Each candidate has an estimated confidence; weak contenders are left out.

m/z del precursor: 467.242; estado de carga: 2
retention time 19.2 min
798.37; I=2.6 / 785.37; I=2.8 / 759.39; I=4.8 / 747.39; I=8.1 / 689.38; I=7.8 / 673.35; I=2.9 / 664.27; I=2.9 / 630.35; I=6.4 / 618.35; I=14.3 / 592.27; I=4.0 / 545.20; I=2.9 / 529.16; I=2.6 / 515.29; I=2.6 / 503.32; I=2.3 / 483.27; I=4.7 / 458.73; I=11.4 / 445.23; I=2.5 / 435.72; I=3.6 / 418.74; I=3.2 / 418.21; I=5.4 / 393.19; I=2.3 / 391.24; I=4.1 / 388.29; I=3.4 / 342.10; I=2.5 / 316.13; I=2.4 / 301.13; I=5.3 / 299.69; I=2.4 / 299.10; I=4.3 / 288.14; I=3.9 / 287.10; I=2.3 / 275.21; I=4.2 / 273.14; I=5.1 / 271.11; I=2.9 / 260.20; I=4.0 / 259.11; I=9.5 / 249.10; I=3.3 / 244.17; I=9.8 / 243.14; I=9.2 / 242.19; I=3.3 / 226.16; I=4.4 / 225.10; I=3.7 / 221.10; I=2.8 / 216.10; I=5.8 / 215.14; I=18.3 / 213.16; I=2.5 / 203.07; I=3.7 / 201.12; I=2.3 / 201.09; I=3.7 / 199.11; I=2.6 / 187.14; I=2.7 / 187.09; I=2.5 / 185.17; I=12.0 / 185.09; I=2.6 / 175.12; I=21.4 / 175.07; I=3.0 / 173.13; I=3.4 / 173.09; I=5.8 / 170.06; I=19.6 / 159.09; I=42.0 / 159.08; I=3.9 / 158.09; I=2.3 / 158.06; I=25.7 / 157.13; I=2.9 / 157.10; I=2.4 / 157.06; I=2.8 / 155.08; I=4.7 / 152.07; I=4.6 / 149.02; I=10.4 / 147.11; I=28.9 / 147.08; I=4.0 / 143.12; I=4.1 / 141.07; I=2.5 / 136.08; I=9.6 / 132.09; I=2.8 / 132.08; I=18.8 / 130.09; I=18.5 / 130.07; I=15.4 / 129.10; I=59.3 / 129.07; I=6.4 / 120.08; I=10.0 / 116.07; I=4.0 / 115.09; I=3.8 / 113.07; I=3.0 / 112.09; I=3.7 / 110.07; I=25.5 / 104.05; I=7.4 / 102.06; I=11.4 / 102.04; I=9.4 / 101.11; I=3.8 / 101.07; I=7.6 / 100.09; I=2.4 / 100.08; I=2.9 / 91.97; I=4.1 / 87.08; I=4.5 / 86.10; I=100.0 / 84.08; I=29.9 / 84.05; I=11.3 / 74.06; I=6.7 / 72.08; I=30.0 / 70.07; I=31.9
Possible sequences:
#1 WEDDLKK (0.99)
Modified residues: none; Formula: C42H64N10O14; Monoisotopic mass: 932.4603 Da; Explained intensity: 40%; Protein match: Protein phosphatase 1 regulatory subunit 12A (PPP1R12A, O14974); Protein positions: 533-539; Observed mass: 932.469 Da; Residues the ladder does not order: none
What each peak is: 84.05 is E-H2O immonium | 84.08 is K-NH3 immonium | 86.10 is L/I immonium | 101.11 is K immonium | 102.06 is E immonium | 129.10 is y1-H2O | 130.09 is y1-NH3 | 147.11 is y1 | 159.09 is W immonium | 275.21 is y2 | 288.14 is a2 | 316.13 is b2 | 388.29 is y3 | 458.73 is precursor-NH3(2+) | 503.32 is y4 | 618.35 is y5 | 747.39 is y6

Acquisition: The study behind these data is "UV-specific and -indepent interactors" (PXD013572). The sample analysed here came from Homo sapiens. Experimental condition: strain: U2OS Flp-In/T-REx; material: cells, chromatin-enriched fraction; treatment: UV-C irradiation; dose: 20 J/m2; time: 1 h after UV; medium: DMEM with 10% fetal bovine serum. Enzyme: trypsin. Acquisition: HCD on Q Exactive.